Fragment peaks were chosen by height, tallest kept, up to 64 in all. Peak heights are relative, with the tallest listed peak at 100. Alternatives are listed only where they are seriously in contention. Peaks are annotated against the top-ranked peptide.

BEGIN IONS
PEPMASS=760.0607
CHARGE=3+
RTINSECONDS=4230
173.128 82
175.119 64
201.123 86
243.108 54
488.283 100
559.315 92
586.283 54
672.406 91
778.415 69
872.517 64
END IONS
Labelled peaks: [(488.283, "y6"), (559.315, "y7"), (672.406, "y8"), (872.517, "y10"), (201.123, "b2"), (586.283, "b7-H2O"), (173.128, "a2"), (243.108, "internal AGGG")]
Leading candidate: VTAGTSSPLTDGATM[Oxidation]SLLAGGGAVK, probability 0.60
Neutral mass: 2277.160 Da

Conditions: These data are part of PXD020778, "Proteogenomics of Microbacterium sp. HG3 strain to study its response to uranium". Sample species: Microbacterium sp. Sample details: strain: HG3. Digest: trypsin. The experiment used Q Exactive HF as its mass spectrometer.